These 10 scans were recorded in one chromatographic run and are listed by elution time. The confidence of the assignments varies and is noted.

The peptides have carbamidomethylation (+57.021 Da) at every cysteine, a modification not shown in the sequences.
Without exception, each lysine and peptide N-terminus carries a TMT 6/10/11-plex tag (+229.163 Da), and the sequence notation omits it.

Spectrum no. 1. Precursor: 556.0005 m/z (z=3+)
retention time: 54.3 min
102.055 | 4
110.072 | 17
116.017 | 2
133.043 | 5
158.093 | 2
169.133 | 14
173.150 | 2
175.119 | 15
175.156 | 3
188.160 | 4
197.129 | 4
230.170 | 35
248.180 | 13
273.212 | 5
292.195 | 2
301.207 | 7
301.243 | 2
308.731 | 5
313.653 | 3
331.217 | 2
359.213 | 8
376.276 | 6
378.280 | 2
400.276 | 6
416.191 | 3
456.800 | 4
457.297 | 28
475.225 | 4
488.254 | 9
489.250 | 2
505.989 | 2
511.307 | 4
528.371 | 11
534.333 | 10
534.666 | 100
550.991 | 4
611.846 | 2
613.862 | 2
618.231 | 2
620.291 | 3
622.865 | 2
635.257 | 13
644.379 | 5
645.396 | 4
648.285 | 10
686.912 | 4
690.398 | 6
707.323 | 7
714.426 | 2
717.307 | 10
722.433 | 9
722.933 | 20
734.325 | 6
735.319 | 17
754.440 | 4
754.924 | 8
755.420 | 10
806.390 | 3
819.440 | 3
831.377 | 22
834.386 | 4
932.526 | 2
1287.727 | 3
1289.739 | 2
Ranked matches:
* M(+15.99)KLEGQEK [90%]
Monoisotopic mass: 1664.9740 Da; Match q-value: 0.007; Organism: Bos taurus
Assignments: immonium E at 102.055, intact tag at 230.170, y(1) at 376.276, parent-CH4SO 3+ at 534.666, y(7) 2+ at 645.396, y(4) at 690.398, y(5) at 819.440, y(6) at 932.526
Probable second peptide in the scan: EECSVPVCGQDR/3 at m/z 555.59, with y(1) at 175.119, y(4) at 475.225, b(2) at 488.254, y(5) at 635.257, b(3) at 648.285, y(6) at 734.325, b(4) at 735.319, y(7) at 831.377, b(5) at 834.386

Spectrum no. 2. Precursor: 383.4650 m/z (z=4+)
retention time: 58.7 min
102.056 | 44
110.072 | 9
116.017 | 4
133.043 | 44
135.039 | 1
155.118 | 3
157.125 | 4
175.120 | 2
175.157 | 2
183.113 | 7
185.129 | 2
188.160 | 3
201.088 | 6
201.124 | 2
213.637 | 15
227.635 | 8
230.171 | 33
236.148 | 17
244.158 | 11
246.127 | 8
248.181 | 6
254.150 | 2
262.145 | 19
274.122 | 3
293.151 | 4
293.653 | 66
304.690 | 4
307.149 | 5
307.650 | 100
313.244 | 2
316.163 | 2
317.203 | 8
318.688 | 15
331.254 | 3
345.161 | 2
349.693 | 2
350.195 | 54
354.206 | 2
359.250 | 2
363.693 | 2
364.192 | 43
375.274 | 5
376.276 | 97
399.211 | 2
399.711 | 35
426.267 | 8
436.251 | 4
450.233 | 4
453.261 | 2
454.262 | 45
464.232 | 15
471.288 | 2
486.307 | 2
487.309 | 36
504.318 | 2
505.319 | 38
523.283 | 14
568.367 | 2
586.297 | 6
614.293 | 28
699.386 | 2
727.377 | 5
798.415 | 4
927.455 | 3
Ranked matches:
* SHCIAEVEK [99%]
Monoisotopic mass: 1529.8278 Da; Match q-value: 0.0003; Organism: Bos taurus
Assignments: immonium E at 102.056, immonium H at 110.072, immonium C(cam) at 133.043, int. IA at 185.129, int. AE at 201.088, b(2) 2+ at 227.635, intact tag at 230.171, y(2)-H2O 2+ at 244.158, int. CI-CO at 246.127, int. CI at 274.122, b(3) 2+ at 307.650, b(1) at 317.203, int. CIA at 345.161, y(1)-NH3 at 359.250, b(4) 2+ at 364.192, y(1) at 376.276, b(5) 2+ at 399.711, a(2) at 426.267, b(2)-H2O at 436.251, b(2) at 454.262, b(6) 2+ at 464.232, y(2)-H2O at 487.309, y(2) at 505.319, a(3) at 586.297, b(3) at 614.293, a(4) at 699.386, b(4) at 727.377, b(5) at 798.415, b(6) at 927.455

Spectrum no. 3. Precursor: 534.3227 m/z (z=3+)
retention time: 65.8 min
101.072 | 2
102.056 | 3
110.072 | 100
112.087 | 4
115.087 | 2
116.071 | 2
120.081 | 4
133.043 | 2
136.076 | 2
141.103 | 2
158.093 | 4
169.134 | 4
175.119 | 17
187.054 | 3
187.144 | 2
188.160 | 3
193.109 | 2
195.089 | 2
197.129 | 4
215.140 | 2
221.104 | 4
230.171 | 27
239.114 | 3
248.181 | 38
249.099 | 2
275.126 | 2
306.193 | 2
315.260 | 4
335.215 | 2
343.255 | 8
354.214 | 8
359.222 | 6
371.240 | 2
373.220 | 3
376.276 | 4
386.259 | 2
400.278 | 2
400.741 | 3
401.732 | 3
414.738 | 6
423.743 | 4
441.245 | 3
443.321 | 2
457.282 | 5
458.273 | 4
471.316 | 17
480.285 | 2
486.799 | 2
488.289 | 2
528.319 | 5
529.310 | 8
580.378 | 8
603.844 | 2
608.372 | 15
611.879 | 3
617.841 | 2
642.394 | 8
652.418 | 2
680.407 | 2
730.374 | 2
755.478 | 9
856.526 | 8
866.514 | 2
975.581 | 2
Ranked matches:
* IQHHTLLASPVR [99%]
Monoisotopic mass: 1599.9412 Da; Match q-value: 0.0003; Organism: Bos taurus
Assignments: immonium Q at 101.072, immonium H at 110.072, immonium R-NH3 at 112.087, y(1)-NH3 at 158.093, int. PV-CO at 169.134, y(1) at 175.119, int. TL-CO at 187.144, int. PV at 197.129, int. TL at 215.140, int. HT-H2O at 221.104, intact tag at 230.171, int. HT at 239.114, int. HH at 275.126, a(1) at 315.260, b(1) at 343.255, y(3)-NH3 at 354.214, y(3) at 371.240, b(4) 2+ at 373.220, b(5)-H2O 2+ at 414.738, b(5) 2+ at 423.743, y(4)-NH3 at 441.245, a(2) at 443.321, y(4) at 458.273, b(2) at 471.316, b(6) 2+ at 480.285, y(9)-H2O 2+ at 488.289, parent-H2O 3+ at 528.319, y(5) at 529.310, a(3) at 580.378, b(3) at 608.372, y(6) at 642.394, y(7) at 755.478, y(8) at 856.526, y(9)-H2O at 975.581

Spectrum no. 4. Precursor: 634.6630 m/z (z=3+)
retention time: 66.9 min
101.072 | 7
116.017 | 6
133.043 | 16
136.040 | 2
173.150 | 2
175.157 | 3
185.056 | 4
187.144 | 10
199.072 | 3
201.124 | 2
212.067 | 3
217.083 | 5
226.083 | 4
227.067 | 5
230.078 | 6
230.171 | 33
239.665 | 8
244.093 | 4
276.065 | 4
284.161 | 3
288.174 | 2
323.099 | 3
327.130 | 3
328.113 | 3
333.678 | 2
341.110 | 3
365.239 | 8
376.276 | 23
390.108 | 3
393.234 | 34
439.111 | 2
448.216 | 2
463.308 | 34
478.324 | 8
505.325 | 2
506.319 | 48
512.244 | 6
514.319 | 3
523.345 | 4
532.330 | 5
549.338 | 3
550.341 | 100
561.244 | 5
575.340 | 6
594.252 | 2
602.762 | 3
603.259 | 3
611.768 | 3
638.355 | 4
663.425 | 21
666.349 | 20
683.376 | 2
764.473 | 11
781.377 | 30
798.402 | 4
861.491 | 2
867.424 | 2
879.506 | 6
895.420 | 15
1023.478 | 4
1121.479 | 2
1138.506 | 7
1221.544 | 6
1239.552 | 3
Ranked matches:
* YICDNQDTISSK [99%]
Monoisotopic mass: 1900.9606 Da; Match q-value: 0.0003; Organism: Bos taurus
Assignments: immonium Q at 101.072, immonium C(cam) at 133.043, int. DT-H2O at 199.072, int. IS at 201.124, int. DT at 217.083, int. DN at 230.078, intact tag at 230.171, int. QD at 244.093, int. CD at 276.065, a(1) at 365.239, y(1) at 376.276, int. CDN at 390.108, b(1) at 393.234, y(2) at 463.308, a(2) at 478.324, b(2) at 506.319, y(3)-H2O at 532.330, y(3) at 550.341, a(3) at 638.355, y(4) at 663.425, b(3) at 666.349, y(5) at 764.473, b(4) at 781.377, y(6)-H2O at 861.491, a(5) at 867.424, y(6) at 879.506, b(5) at 895.420, b(6) at 1023.478, b(7)-NH3 at 1121.479, b(7) at 1138.506, b(8)-H2O at 1221.544, b(8) at 1239.552

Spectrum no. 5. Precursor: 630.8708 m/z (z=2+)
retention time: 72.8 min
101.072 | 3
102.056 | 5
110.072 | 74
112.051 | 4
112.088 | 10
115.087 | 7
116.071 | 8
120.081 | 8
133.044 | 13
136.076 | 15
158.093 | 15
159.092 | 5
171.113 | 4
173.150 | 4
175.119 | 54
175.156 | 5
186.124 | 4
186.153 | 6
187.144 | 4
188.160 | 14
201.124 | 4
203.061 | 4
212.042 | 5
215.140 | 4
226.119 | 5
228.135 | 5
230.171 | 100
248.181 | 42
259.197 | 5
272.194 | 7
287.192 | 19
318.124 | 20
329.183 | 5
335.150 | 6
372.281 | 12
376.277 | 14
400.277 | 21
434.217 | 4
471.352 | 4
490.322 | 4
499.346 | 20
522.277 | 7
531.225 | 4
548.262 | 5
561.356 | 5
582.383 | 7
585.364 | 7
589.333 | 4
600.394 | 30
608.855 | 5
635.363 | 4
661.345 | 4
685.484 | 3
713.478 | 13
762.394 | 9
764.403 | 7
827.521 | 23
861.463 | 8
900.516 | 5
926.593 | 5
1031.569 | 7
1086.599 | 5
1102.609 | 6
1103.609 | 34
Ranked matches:
* GLVTINVCR [99%]
Monoisotopic mass: 1259.7223 Da; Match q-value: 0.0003; Organism: Bos taurus
Assignments: immonium R-NH3 at 112.088, immonium C(cam) at 133.044, y(1)-NH3 at 158.093, y(1) at 175.119, intact tag at 230.171, a(1) at 259.197, b(1) at 287.192, y(2)-NH3 at 318.124, int. TIN at 329.183, y(2) at 335.150, a(2) at 372.281, b(2) at 400.277, y(3) at 434.217, a(3) at 471.352, b(3) at 499.346, y(4) at 548.262, b(4)-H2O at 582.383, b(4) at 600.394, y(5) at 661.345, a(5) at 685.484, b(5) at 713.478, y(6) at 762.394, b(6) at 827.521, y(7) at 861.463, b(7) at 926.593

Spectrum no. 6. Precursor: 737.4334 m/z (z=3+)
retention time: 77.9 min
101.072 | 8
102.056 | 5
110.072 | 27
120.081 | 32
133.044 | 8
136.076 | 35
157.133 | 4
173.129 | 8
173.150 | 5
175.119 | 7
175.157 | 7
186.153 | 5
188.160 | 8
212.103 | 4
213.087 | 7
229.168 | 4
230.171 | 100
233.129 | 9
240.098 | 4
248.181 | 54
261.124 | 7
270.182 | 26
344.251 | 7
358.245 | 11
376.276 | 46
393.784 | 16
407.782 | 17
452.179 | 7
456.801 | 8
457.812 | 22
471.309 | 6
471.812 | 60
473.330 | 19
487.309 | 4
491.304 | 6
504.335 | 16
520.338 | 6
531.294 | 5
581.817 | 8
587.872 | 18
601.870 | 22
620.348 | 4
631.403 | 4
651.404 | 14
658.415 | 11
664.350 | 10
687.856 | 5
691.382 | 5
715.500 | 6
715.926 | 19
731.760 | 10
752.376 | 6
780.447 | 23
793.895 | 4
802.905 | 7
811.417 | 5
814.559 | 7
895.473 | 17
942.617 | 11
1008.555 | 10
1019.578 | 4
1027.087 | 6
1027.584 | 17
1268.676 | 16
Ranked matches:
* QKVQPYLDEFQK [99%]
Monoisotopic mass: 2209.2715 Da; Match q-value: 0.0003; Organism: Bos taurus
Assignments: immonium Q at 101.072, immonium E at 102.056, immonium F at 120.081, immonium Y at 136.076, intact tag at 230.171, int. PY-CO at 233.129, int. PY at 261.124, b(2) 2+ at 358.245, y(1) at 376.276, b(3) 2+ at 407.782, b(4) 2+ at 471.812, y(2)-NH3 at 487.309, y(2) at 504.335, b(5) 2+ at 520.338, b(6) 2+ at 601.870, y(3) at 651.404, b(7) 2+ at 658.415, b(8) 2+ at 715.926, parent-NH3 3+ at 731.760, y(4) at 780.447, b(3) at 814.559, y(5) at 895.473, b(4) at 942.617, y(6) at 1008.555, y(8) at 1268.676

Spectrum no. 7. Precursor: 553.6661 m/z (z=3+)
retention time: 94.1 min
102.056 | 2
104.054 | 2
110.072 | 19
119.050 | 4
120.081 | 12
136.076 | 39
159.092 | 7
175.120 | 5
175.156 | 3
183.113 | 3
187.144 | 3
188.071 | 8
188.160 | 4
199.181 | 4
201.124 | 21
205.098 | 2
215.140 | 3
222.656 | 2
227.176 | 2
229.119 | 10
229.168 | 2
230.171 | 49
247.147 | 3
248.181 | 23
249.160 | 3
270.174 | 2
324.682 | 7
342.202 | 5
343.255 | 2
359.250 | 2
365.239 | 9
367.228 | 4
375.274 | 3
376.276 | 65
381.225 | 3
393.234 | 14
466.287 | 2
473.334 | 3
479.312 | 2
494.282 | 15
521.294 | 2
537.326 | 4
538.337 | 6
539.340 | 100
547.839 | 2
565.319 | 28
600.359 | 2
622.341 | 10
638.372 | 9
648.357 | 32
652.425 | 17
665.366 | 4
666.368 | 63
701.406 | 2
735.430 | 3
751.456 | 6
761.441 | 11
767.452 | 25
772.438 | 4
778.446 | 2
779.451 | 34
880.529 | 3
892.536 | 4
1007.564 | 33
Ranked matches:
* YTATLLDIYK [99%]
Monoisotopic mass: 1657.9697 Da; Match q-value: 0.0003; Organism: Bos taurus
Assignments: immonium Y at 136.076, int. TL-CO at 187.144, int. LL-CO at 199.181, int. LD-CO at 201.124, int. TL at 215.140, int. LL at 227.176, int. LD at 229.119, intact tag at 230.171, y(2) 2+ at 270.174, int. LLD at 342.202, y(1)-NH3 at 359.250, a(1) at 365.239, y(1) at 376.276, b(1) at 393.234, a(2) at 466.287, b(2) at 494.282, a(3) at 537.326, y(2) at 539.340, y(7) 2+ at 547.839, b(3) at 565.319, a(4) at 638.372, b(4)-H2O at 648.357, y(3) at 652.425, b(4) at 666.368, a(5) at 751.456, b(5)-H2O at 761.441, y(4) at 767.452, b(5) at 779.451, y(5) at 880.529, b(6) at 892.536, b(7) at 1007.564

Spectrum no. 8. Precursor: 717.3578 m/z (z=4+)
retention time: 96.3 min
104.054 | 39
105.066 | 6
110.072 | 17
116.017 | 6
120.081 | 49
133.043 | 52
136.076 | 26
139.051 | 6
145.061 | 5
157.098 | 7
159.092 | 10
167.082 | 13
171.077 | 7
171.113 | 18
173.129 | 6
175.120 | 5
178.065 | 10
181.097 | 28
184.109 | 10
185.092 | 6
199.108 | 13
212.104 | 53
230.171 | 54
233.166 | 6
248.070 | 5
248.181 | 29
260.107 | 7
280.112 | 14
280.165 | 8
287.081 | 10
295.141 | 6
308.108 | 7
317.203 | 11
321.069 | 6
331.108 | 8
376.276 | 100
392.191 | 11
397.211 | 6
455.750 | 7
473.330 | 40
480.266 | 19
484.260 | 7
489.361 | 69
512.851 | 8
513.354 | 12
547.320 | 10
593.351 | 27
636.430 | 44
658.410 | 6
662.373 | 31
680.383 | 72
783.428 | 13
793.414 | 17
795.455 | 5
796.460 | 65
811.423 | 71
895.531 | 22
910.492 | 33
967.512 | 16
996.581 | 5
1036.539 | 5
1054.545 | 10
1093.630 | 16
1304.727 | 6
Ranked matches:
* SYLSMVGSCCTSPNPTVCFLK [99%]
Monoisotopic mass: 2865.3939 Da; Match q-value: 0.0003
Assignments: immonium M at 104.054, immonium F at 120.081, immonium C(cam) at 133.043, immonium Y at 136.076, int. GS at 145.061, int. VG at 157.098, int. SP-H2O at 167.082, int. PT-CO at 171.113, int. PT-H2O at 181.097, int. PN-CO at 184.109, int. SP at 185.092, int. PT at 199.108, int. PN at 212.104, intact tag at 230.171, int. SC at 248.070, int. VC at 260.107, int. CF-CO at 280.112, int. CF at 308.108, b(1) at 317.203, int. CC at 321.069, y(1) at 376.276, b(2) at 480.266, y(2) at 489.361, y(7) 2+ at 547.320, b(3) at 593.351, y(3) at 636.430, b(4)-H2O at 662.373, b(4) at 680.383, a(5) at 783.428, b(5)-H2O at 793.414, y(4) at 796.460, b(5) at 811.423, y(5) at 895.531, b(6) at 910.492, b(7) at 967.512, y(6) at 996.581, b(8)-H2O at 1036.539, b(8) at 1054.545, y(7) at 1093.630, y(9) at 1304.727

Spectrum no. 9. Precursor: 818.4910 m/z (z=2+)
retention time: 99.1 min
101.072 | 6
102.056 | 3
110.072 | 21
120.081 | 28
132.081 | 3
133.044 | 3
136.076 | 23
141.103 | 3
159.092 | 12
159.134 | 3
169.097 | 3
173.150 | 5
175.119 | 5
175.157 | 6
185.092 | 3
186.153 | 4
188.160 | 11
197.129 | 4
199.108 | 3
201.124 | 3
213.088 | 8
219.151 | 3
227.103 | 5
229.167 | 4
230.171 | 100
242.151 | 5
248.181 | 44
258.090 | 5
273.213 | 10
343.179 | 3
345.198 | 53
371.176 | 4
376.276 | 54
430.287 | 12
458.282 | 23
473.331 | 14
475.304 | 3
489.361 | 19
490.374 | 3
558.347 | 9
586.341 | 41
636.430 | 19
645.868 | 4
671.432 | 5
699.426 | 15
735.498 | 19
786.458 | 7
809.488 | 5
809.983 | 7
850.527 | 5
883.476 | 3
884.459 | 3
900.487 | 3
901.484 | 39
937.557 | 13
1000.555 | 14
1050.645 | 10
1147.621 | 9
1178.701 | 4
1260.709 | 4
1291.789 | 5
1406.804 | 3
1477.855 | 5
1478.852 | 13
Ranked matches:
* DLQLSDVFLK [99%]
Monoisotopic mass: 1634.9649 Da; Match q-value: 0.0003; Organism: Bos taurus
Assignments: immonium Q at 101.072, immonium F at 120.081, int. LS at 201.124, intact tag at 230.171, int. LQ at 242.151, b(1) at 345.198, y(1) at 376.276, a(2) at 430.287, b(2) at 458.282, y(2) at 489.361, a(3) at 558.347, b(3) at 586.341, y(3) at 636.430, a(4) at 671.432, b(4) at 699.426, y(4) at 735.498, b(5) at 786.458, parent-H2O 2+ at 809.488, parent-NH3 2+ at 809.983, y(5) at 850.527, b(6)-H2O at 883.476, b(6)-NH3 at 884.459, b(6) at 901.484, y(6) at 937.557, b(7) at 1000.555, y(7) at 1050.645, b(8) at 1147.621, y(8) at 1178.701, b(9) at 1260.709, y(9) at 1291.789

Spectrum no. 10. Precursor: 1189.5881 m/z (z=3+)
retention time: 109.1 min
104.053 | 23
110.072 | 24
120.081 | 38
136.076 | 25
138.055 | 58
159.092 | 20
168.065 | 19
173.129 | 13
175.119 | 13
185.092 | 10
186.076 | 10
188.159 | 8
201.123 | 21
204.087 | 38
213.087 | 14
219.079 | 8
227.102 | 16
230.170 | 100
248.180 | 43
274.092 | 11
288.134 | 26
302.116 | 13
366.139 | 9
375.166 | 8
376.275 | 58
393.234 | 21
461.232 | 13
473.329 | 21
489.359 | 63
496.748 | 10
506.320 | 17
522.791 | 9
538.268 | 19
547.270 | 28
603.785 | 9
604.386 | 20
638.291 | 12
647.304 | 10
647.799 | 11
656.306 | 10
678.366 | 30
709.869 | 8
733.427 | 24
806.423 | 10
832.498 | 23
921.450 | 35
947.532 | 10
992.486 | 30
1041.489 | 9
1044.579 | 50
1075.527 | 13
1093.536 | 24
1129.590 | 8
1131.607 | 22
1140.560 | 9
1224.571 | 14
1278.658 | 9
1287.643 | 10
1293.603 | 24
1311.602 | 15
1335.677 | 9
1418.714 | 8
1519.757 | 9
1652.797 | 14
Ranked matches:
* YLGDQDATMSILDISMM(+15.99)TGFSPDVEDLK [50%]
* YLGDQDATMSILDISM(+15.99)MTGFSPDVEDLK [45%]
These differ only in where the modification sits.
Organism: Bos taurus
Assignments, taking the likeliest candidate: immonium M at 104.053, immonium F at 120.081, immonium Y at 136.076, int. SI-CO at 173.129, int. SP at 185.092, int. SI at 201.123, int. PD at 213.087, int. MS at 219.079, intact tag at 230.170, y(1) at 376.275, b(1) at 393.234, y(2) at 489.359, b(2) at 506.320, y(7) 2+ at 522.791, y(3) at 604.386, b(4) at 678.366, y(11)-H2O 2+ at 709.869, y(4) at 733.427, b(5) at 806.423, y(5) at 832.498, b(6) at 921.450, y(6) at 947.532, b(7) at 992.486, y(7) at 1044.579, b(8)-H2O at 1075.527, b(8) at 1093.536, y(8) at 1131.607, b(9) at 1224.571, b(10)-H2O at 1293.603, b(10) at 1311.602, b(12)-H2O at 1519.757, b(13) at 1652.797

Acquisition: The specimen is from Bos taurus. Naturally occurring bovine mastitis was studied by quantifying milk and serum proteome changes in healthy cows, cows with subclinical mastitis and cows with clinical mastitis. Samples from individual cows were TMT sixplex labelled together with a pooled internal standard and analysed by shotgun LC-MS/MS; these runs are the serum sets. Recorded for this sample: material: serum. Digestion of the proteins employed trypsin. Mass spectrometer used: Q Exactive.